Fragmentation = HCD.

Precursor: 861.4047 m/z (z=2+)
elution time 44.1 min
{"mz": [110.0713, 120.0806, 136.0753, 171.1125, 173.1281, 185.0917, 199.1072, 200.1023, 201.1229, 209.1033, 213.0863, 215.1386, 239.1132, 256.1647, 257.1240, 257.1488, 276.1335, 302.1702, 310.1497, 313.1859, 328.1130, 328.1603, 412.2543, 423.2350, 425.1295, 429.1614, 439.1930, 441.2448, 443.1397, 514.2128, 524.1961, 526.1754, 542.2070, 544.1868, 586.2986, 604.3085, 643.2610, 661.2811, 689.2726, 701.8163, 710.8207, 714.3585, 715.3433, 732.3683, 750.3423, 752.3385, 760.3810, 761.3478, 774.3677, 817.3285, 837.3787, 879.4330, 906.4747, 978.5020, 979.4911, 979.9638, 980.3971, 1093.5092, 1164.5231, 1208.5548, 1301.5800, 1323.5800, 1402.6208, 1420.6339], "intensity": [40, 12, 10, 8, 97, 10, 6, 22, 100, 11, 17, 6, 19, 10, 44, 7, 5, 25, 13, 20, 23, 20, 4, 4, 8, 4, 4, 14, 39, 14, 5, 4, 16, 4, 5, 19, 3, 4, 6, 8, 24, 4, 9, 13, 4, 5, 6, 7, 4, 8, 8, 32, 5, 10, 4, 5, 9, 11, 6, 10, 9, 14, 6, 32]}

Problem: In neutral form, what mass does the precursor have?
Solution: Neutral mass = 2 × (m/z − 1.00728) = 1720.795 Da.

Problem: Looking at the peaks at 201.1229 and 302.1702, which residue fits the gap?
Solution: The residue mass of threonine (T) is 101.0477, which matches the gap of 101.0473.

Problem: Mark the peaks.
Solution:
- y2 +HT, 257.1240
- y3 +A, 328.1603
- y4 +L, 441.2448
- y5 +Y, 604.3085
- y6 +Q, 732.3683
- y7 +F, 879.4330
- y8 +V, 978.5020
- y10 +DD, 1208.5548
- y11 +D, 1323.5800
- y12 +P, 1420.6339
- y12^2, 710.8207
- y13^2 +T, 761.3478
- b2 +SL, 201.1229
- b3 +T, 302.1702
- y2-H2O, 239.1132
- y3-H2O, 310.1497
- y4-H2O, 423.2350
- y5-H2O, 586.2986
- y6-H2O, 714.3585
- y6-NH3, 715.3433
- y12-H2O, 1402.6208
- y12-H2O^2, 701.8163
- y13-H2O^2, 752.3385
- a2, 173.1281
- internal-TP-CO, 171.1125
- internal-PD-CO, 185.0917
- internal-TP, 199.1072
- internal-AH, 209.1033
- internal-PD, 213.0863
- internal-LT, 215.1386
- internal-FQ, 276.1335
- internal-PDD, 328.1130
- internal-TPDD, 429.1614
- internal-FQY, 439.1930
- internal-PDDD, 443.1397
- internal-PDDDV, 542.2070
- internal-PDDDVF, 689.2726
- Imm-H, 110.0713
- Imm-F, 120.0806
- Imm-Y, 136.0753

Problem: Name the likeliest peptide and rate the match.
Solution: SLTPDDDVFQYLAHT - 99%